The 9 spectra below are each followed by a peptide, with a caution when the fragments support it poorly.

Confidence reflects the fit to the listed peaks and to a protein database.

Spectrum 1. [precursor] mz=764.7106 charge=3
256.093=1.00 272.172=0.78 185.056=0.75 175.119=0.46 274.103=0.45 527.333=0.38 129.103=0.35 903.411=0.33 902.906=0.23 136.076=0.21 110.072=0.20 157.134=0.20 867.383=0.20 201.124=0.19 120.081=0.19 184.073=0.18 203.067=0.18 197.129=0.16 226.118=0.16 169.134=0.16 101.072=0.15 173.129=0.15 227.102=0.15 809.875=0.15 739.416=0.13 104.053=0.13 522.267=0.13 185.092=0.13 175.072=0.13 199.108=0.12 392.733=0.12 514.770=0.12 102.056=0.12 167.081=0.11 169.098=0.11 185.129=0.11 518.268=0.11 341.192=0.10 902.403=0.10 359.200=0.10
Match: LSLAGAIHSPDNQST[+79.9663]VVYSPR (35%); alternatively LSLAGAIHSPDNQS[+79.9663]TVVYSPR (30%); alternatively LSLAGAIHS[+79.9663]PDNQSTVVYSPR (20%)
These differ only in where the modification sits.
Observed mass: 2291.110 Da
Assignments, taking the likeliest candidate:
101.072 Imm-Q
110.072 Imm-H
136.076 Imm-Y
173.129 a2
175.119 y1
201.124 b2
272.172 y2
341.192 y3-H2O
359.200 y3
522.267 y4

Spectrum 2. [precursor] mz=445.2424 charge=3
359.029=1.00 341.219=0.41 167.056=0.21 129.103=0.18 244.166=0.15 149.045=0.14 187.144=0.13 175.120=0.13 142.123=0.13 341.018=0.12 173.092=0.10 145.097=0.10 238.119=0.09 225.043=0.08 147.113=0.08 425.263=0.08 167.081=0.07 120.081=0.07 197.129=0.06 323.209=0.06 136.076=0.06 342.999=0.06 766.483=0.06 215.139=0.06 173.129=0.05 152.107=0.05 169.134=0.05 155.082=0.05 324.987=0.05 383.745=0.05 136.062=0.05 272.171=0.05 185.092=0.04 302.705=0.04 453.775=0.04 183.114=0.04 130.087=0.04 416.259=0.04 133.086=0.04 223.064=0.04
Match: LTATT[+79.9663]PSLKPPK (95%)
Cleavages seen: 5 of 11 | Observed mass: 1332.705 Da
Assignments:
129.103 y1-H2O
130.087 y1-NH3
147.113 y1
187.144 a2
197.129 b2-H2O
215.139 b2
244.166 y2
323.209 y3-H2O
341.219 y3
383.745 y7++
425.263 y8-H3PO4++
766.483 y7

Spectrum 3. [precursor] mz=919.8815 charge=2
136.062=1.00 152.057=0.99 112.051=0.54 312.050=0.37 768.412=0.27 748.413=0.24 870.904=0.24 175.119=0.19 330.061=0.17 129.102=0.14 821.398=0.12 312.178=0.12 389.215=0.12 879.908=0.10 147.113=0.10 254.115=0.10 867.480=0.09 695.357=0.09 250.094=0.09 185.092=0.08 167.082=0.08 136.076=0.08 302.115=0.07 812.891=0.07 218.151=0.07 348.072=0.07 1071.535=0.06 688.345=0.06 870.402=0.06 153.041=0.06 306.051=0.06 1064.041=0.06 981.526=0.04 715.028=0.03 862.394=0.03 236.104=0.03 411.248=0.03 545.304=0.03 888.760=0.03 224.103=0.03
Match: YS[+79.9663]STAS[+79.9663]TNVGSAAAVHR (25%); alternatively YSS[+79.9663]TAS[+79.9663]TNVGSAAAVHR (15%); alternatively YSST[+79.9663]AS[+79.9663]TNVGSAAAVHR (10%); alternatively YS[+79.9663]STAST[+79.9663]NVGSAAAVHR (5%)
These differ only in where the modification sits.
Observed mass: 1837.748 Da
Assignments, taking the likeliest candidate:
136.076 Imm-Y
175.119 y1
312.178 y2
411.248 y3
768.412 y8
867.480 y9
981.526 y10

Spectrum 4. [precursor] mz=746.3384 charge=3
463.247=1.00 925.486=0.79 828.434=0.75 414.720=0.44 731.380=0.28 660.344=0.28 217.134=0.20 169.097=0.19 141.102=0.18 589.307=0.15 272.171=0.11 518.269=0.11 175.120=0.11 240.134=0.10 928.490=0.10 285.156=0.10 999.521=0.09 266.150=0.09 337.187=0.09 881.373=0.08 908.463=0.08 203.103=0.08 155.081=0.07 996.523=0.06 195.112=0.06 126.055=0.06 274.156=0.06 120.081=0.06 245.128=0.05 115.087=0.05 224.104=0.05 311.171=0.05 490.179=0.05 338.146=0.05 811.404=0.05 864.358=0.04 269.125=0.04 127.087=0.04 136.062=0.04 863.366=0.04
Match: TTS[+79.9663]PGNSGGTGPFAPPAAASQQR (65%); alternatively TTSPGNS[+79.9663]GGTGPFAPPAAASQQR (15%); alternatively TTSPGNSGGT[+79.9663]GPFAPPAAASQQR (10%)
These differ only in where the modification sits.
Observed mass: 2235.993 Da
Assignments, taking the likeliest candidate:
120.081 Imm-F
127.087 internal-PG-CO
141.102 internal-AP-CO
155.081 internal-PG
169.097 internal-AP
175.120 y1
195.112 internal-PP
203.103 b2
217.134 internal-PF-CO
240.134 internal-PAA
245.128 internal-PF
266.150 internal-APP
269.125 internal-PGN
311.171 internal-PAAA
337.187 internal-APPA
414.720 y8++
463.247 y9++
518.269 y4
589.307 y5
660.344 y6
731.380 y7
811.404 y8-NH3
828.434 y8
908.463 y9-NH3
925.486 y9
996.523 y10

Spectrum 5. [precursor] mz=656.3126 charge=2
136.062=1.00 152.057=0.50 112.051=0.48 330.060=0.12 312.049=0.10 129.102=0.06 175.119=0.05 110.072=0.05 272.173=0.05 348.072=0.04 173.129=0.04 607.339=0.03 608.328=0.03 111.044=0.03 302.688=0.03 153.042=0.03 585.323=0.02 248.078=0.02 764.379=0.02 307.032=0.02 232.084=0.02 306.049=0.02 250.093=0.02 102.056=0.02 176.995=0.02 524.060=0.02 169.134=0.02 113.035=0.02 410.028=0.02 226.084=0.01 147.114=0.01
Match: IGT[+79.9663]PVSTDKEGK (55%)
Observed mass: 1310.611 Da
Assignments:
102.056 Imm-E
129.102 y1-H2O
147.114 y1
764.379 y7

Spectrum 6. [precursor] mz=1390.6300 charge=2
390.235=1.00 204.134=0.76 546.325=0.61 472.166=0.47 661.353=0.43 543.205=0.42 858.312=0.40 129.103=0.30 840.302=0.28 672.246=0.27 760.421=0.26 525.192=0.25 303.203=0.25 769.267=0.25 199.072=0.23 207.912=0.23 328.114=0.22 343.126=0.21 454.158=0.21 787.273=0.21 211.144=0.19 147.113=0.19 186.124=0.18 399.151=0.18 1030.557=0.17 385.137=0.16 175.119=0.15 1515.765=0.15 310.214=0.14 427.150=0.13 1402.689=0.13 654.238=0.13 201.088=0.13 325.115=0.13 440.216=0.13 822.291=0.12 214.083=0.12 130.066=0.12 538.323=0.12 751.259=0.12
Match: S[+79.9663]GSEEAEDAPLVLDEQGNVVDGVSVGK (65%); alternatively SGS[+79.9663]EEAEDAPLVLDEQGNVVDGVSVGK (35%)
These differ only in where the modification sits.
Observed mass: 2779.245 Da
Assignments, taking the likeliest candidate:
129.103 y1-H2O
147.113 y1
186.124 y2-H2O
201.088 internal-EA
204.134 y2
211.144 internal-PL
214.083 b3-H3PO4
303.203 y3
310.214 internal-PLV
343.126 b4-H3PO4
390.235 y4
472.166 b5-H3PO4
538.323 internal-PLVLD
543.205 b6-H3PO4
546.325 y6
661.353 y7
672.246 b7-H3PO4
760.421 y8
787.273 b8-H3PO4
858.312 b9-H3PO4
1030.557 y11
1402.689 y14
1515.765 y15

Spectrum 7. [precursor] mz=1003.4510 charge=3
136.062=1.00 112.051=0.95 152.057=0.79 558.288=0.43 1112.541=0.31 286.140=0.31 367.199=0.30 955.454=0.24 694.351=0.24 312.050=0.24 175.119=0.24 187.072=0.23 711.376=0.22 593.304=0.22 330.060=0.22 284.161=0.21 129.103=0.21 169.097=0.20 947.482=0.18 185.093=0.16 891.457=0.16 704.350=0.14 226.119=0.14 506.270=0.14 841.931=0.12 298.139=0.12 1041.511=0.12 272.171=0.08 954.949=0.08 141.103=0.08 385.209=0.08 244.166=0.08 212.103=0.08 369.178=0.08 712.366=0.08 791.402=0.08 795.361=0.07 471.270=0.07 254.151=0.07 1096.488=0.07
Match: KRDELS[+79.9663]PTPAAT[+79.9663]PAEATPNGNATPANEK (20%); alternatively KRDELS[+79.9663]PTPAATPAEAT[+79.9663]PNGNATPANEK (15%); alternatively KRDELS[+79.9663]PT[+79.9663]PAATPAEATPNGNATPANEK (10%); alternatively KRDELSPTPAAT[+79.9663]PAEAT[+79.9663]PNGNATPANEK (5%)
These differ only in where the modification sits.
Observed mass: 3007.331 Da
Assignments, taking the likeliest candidate:
129.103 y1-H2O
558.288 y5
711.376 b6-H3PO4
712.366 y7-H2O
1112.541 y11

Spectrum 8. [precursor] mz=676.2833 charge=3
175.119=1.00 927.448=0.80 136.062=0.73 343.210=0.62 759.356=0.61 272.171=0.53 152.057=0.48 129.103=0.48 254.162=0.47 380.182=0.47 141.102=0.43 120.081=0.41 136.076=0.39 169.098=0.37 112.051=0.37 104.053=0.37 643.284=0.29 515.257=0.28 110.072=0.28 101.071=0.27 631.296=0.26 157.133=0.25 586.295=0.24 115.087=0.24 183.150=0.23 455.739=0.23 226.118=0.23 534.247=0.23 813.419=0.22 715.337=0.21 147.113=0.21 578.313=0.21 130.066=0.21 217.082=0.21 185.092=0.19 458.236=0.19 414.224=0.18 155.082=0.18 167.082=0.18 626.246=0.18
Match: QYGAGS[+79.9663]PPMMPAPQNMNR (85%)
Cleavages seen: 4 of 17 | Observed mass: 2025.828 Da
Assignments:
101.071 a1
104.053 Imm-M
136.076 Imm-Y
175.119 y1
380.182 y6++
534.247 y4
643.284 b7-H3PO4
759.356 y6
927.448 y8

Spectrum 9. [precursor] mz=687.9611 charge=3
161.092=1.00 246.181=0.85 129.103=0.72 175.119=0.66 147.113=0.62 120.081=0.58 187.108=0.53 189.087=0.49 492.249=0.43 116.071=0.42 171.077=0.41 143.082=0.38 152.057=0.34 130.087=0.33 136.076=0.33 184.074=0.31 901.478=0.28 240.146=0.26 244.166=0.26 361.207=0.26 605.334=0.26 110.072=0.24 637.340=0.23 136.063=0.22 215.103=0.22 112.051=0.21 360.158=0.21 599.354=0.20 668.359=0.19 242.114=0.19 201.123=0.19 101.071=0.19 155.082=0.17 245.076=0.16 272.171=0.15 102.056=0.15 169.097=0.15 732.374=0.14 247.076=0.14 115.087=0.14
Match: TSASRVDS[+79.9663]DDDDLIMDVK (65%); alternatively TSAS[+79.9663]RVDSDDDDLIMDVK (20%); alternatively TS[+79.9663]ASRVDSDDDDLIMDVK (5%)
These differ only in where the modification sits.
Observed mass: 2060.861 Da
Assignments, taking the likeliest candidate:
129.103 y1-H2O
130.087 y1-NH3
147.113 y1
161.092 a2
171.077 b2-H2O
189.087 b2
242.114 b3-H2O
246.181 y2
360.158 internal-IMD
361.207 y3
492.249 y4
605.334 y5

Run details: The sample analysed here came from Neurospora crassa. Enzymatic digestion was performed using trypsin. Analysis was carried out on Q Exactive.